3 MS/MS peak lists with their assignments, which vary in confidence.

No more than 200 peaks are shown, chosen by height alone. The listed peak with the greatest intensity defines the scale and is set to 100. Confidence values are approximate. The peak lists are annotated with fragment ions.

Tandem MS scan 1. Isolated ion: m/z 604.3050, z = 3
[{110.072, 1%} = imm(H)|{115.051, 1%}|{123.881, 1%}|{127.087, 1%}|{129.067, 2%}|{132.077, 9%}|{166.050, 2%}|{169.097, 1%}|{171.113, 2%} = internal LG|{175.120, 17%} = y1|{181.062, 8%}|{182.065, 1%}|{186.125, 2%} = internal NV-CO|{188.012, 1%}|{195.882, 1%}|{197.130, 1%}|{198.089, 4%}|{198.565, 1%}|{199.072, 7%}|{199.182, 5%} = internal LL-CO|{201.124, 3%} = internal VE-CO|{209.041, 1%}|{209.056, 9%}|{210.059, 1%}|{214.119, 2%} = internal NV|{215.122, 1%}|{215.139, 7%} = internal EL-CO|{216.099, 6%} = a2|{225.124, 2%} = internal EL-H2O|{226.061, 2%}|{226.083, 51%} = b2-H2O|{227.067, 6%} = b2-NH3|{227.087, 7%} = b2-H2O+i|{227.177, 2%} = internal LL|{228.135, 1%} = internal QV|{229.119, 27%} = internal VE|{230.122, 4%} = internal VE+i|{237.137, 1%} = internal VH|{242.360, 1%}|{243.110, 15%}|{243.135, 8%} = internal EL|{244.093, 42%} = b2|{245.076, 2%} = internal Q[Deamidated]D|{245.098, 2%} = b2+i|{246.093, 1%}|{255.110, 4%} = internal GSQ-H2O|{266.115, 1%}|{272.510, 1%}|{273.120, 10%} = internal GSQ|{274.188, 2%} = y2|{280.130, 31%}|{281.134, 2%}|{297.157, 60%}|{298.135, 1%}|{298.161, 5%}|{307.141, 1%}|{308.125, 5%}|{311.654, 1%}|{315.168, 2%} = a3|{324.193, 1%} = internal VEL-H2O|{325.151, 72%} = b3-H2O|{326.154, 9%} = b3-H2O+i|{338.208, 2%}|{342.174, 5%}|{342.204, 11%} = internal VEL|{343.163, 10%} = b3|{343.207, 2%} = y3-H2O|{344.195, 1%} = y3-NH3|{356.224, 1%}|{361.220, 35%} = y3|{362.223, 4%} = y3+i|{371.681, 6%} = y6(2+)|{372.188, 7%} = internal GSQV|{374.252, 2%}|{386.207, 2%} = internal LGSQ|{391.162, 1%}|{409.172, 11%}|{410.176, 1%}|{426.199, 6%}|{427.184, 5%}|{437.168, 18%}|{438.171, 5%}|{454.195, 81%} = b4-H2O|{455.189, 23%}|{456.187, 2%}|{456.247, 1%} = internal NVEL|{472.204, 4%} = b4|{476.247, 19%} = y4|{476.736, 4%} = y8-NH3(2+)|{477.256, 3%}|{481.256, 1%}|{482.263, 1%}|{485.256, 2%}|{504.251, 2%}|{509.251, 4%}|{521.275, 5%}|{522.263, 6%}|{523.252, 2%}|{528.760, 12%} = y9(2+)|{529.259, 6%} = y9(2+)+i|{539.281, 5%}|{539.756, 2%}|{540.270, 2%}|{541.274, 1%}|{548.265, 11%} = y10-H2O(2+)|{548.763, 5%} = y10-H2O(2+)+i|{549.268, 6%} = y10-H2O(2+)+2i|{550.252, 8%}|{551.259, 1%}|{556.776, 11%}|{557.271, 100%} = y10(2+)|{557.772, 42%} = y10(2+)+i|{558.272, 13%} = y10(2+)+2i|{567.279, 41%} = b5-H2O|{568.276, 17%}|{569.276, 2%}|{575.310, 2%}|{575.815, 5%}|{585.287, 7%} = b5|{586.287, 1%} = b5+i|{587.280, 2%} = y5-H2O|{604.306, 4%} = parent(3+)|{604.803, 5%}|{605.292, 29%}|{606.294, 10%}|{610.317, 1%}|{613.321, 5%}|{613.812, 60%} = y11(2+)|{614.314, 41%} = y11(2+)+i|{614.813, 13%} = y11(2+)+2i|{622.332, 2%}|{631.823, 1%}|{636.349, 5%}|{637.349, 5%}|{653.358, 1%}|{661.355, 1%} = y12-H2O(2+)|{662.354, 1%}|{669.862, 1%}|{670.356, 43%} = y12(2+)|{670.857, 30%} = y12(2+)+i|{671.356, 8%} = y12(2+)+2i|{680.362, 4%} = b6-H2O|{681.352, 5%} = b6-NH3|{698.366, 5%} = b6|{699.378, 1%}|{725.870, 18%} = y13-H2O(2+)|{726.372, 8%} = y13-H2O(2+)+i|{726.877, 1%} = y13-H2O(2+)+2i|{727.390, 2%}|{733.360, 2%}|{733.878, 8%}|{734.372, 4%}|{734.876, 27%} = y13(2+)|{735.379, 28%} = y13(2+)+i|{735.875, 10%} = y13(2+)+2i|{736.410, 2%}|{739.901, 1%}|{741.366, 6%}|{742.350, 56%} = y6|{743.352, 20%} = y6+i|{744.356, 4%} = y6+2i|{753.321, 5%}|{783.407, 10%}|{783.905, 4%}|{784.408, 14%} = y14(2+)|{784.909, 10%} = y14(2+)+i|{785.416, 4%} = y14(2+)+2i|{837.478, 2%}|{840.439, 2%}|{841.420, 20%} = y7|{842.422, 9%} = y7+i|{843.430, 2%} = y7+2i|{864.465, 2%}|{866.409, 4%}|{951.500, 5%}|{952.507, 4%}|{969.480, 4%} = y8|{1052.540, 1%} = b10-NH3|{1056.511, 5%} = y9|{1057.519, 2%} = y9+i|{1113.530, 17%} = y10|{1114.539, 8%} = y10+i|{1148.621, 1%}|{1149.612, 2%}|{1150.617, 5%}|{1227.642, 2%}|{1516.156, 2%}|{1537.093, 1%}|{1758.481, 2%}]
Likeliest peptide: ENVELLGSQVHQ[Deamidated]DSVR, probability 0.99

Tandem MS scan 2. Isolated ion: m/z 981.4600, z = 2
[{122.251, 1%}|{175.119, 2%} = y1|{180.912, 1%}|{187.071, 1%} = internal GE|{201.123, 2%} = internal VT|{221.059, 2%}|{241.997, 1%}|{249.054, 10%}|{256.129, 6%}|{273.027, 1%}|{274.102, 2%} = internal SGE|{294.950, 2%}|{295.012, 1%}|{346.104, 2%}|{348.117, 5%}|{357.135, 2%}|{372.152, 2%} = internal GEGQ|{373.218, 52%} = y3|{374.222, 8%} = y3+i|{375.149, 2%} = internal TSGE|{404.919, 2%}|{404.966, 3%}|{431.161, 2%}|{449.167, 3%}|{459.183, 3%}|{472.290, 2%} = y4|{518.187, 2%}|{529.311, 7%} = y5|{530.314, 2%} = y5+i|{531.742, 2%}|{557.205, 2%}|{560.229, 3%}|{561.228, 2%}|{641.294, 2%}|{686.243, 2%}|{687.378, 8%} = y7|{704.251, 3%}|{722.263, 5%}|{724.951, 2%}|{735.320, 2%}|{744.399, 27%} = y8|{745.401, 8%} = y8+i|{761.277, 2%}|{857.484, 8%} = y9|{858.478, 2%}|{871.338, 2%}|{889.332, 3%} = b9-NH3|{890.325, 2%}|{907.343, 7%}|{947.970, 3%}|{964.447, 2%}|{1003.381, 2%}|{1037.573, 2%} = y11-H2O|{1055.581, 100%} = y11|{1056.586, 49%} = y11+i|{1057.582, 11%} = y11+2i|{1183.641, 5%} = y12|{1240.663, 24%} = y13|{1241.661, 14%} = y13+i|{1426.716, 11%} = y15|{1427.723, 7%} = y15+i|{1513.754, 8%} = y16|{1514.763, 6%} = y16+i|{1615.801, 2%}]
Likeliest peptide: SC[Carbamidomethyl]VTSGEGQPTLGGTGVPTR isolated at M+1, probability 0.90

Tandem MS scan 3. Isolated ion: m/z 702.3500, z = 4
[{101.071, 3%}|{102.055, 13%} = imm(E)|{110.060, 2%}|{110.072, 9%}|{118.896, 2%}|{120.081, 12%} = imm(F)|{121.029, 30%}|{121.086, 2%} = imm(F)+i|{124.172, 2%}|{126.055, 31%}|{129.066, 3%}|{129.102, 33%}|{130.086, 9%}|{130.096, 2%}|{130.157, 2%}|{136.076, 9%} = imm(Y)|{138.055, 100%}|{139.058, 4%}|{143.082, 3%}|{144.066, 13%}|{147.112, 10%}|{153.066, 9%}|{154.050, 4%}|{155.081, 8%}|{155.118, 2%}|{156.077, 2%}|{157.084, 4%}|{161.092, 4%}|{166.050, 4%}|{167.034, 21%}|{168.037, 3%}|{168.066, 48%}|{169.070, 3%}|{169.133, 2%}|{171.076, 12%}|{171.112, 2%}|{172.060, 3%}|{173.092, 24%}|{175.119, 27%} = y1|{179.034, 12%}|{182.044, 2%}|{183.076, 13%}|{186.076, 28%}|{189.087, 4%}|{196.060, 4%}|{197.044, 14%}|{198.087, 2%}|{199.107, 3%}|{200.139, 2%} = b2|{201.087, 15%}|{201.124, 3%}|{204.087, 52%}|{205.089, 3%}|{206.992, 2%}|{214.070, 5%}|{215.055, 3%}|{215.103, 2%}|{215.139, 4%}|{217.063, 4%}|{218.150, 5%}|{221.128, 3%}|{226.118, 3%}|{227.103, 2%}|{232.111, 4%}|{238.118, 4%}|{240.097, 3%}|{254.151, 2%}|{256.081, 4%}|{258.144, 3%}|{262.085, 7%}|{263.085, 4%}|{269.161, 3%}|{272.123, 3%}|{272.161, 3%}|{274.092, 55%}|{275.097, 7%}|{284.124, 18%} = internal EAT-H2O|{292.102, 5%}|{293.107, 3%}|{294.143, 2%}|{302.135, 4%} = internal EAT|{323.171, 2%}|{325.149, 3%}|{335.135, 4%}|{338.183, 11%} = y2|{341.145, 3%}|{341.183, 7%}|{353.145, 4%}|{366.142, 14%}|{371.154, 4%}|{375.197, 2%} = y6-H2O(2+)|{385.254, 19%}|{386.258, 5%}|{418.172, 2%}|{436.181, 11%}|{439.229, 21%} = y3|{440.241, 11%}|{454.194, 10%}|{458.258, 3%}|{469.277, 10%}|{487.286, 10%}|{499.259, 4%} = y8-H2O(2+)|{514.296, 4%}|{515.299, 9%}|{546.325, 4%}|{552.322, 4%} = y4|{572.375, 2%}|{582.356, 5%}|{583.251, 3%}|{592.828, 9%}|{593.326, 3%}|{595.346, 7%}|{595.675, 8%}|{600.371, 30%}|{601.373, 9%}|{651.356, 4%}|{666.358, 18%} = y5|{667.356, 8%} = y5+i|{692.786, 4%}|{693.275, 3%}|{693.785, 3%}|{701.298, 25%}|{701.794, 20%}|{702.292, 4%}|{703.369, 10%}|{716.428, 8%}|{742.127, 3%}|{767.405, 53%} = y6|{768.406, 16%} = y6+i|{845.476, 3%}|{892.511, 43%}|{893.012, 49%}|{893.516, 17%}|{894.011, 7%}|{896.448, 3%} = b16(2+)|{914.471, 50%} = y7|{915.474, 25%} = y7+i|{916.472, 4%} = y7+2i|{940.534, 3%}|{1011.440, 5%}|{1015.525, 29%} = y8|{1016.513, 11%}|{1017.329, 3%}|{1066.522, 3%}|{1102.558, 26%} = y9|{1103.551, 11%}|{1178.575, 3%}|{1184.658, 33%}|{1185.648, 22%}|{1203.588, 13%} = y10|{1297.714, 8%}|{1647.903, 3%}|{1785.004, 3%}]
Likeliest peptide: AKWDTANN[Deamidated]PLYKEATSTFTNITYR, probability 0.35 or AKWDTAN[Deamidated]NPLYKEATSTFTNITYR, probability 0.30 or AKWDTANNPLYKEATSTFTNITYR isolated at M+1, probability 0.25

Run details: The sample comes from Homo sapiens. The proteins underwent trypsin digestion. MS2 fragmentation method: HCD.